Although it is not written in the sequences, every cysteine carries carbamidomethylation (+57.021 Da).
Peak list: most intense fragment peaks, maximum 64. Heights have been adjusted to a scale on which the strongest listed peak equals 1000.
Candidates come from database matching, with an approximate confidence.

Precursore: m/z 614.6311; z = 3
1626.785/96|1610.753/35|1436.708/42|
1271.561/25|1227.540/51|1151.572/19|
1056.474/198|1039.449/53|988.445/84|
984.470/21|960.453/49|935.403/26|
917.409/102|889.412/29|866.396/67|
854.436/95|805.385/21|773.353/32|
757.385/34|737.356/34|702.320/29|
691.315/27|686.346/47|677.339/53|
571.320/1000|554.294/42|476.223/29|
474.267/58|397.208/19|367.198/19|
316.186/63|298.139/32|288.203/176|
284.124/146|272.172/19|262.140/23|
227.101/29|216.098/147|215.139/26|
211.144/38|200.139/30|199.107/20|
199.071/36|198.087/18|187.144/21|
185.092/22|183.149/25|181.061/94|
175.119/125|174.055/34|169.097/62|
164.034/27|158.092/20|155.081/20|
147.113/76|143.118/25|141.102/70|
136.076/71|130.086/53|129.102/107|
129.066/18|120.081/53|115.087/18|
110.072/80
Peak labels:
175.119 y1
288.203 y2
474.267 y4
571.320 y5
686.346 y6
757.385 y7
854.436 y8
1151.572 y11
1436.708 y13
1626.785 y14
216.098 b2
691.315 b5
917.409 b7
988.445 b8
1271.561 b11
158.092 y1-NH3
554.294 y5-NH3
805.385 y14-NH3++
198.087 b2-H2O
199.071 b2-NH3
889.412 a7
960.453 a8
141.102 internal-AP-CO
155.081 internal-PG
169.097 internal-AP
199.107 internal-PE-CO
227.101 internal-PE
284.124 internal-PAD
298.139 internal-PEA
397.208 internal-PGEI
476.223 internal-W(+3.99)ER
Candidate peptides:
1. SQW(+3.99)ERPEAPADPGEIR, probability 0.90
PTMs: oxidation to kynurenine on W3 | Monoisotopic mass: 1840.8704 Da | Mass error: +0.6 ppm | Matched intensity: 64% | Bonds covered: 11 of 15 | Neutral mass: 1840.871 Da | Order taken from the database: S1-Q2, E4-R5, P6-E7, G13-E14

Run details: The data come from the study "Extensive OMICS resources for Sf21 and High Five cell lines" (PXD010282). The study covers Spodoptera frugiperda and Trichoplusia ni. Sample details: strain: Sf21; material: cells; extract: tryptic peptides, high pH reversed-phase prefractionated; method: MaxQuant Andromeda peak list, HCD FTMS. The peptides result from digestion with trypsin. Fragment m/z values are singly charged equivalents where a charge could be assigned, and as recorded otherwise.